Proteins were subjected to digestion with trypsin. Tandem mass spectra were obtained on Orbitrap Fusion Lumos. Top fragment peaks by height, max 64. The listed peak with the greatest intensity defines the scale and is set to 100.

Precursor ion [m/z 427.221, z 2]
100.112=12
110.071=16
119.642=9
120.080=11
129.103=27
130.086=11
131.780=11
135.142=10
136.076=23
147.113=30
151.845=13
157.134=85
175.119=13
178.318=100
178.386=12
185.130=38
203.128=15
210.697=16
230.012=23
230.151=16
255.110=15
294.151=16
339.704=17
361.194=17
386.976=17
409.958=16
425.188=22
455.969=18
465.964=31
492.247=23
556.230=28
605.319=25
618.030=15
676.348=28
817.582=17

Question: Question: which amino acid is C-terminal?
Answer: K (lysine).

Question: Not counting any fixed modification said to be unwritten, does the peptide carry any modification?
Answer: Yes. The peptide carries the following: oxidation on M6.

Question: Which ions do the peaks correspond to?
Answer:
147.113: y1 +K
294.151: y2 +M(+15.99)
425.188: y3 +M
556.230: y4 +M
185.130: b2 +LA
129.103: y1-H2O
130.086: y1-NH3
230.151: y2-CH4SO
361.194: y3-CH4SO
605.319: y5-CH4SO
157.134: a2

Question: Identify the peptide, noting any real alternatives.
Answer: LAIMMM(+15.99)K [90%]; or LAIMM(+15.99)MK [5%]
The doubt is over which residue is modified.

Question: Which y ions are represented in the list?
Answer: y1, y2, y3 and y4.